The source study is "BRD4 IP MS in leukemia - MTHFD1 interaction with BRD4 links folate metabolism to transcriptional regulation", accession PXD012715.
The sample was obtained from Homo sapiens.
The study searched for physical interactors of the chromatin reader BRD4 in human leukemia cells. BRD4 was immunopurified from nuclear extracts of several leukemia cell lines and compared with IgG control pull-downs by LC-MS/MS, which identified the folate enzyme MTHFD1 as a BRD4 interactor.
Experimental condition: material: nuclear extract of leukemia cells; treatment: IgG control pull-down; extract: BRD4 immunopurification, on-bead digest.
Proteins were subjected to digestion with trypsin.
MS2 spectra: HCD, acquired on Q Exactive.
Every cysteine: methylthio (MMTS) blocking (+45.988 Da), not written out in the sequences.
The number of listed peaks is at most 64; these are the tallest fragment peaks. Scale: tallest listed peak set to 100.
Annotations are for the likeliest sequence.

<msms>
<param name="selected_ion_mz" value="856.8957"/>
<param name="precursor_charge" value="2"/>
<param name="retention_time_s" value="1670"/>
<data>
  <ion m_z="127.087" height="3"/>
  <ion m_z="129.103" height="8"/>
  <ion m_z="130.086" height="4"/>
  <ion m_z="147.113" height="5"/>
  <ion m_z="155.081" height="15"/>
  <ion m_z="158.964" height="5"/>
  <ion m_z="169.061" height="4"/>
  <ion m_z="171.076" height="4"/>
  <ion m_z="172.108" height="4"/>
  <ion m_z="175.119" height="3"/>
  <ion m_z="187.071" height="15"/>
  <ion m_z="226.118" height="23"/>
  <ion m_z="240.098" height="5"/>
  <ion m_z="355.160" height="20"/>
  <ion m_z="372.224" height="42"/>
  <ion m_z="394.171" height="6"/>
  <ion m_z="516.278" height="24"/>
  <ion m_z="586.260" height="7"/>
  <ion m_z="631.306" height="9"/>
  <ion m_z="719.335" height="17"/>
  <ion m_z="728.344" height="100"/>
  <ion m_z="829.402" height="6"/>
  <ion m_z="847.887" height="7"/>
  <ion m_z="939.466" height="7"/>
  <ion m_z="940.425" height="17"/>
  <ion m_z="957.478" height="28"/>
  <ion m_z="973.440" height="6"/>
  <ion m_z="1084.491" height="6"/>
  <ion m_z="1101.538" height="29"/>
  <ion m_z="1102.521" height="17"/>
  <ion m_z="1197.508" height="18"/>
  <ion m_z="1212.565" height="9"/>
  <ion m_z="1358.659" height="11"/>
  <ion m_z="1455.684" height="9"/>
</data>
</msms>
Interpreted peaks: y16^2 (728.344) | y4 (372.224) | y12 (1101.538) | y10 (957.478) | y6 (516.278) | GAP internal (226.118) | b4 (355.160) | b13 (1197.508) | y16-H2O^2 (719.335) | b2 (187.071) | PG internal (155.081) | y16 (1455.684) | y7 (631.306) | y13-H2O (1212.565) | y1-H2O (129.103) | P(ox)GRDGS internal (586.260) | y10-H2O (939.466) | parent-H2O^2 (847.887) | b5-H2O (394.171) | b3-H2O (240.098) | y1 (147.113) | P(ox)G internal (171.076) | y1-NH3 (130.086) | b2-H2O (169.061) | PG-CO internal (127.087)
Leading candidate: EGAPGAEGSP(ox)GRDGSPGAK, 70%
Observed mass: 1711.777 Da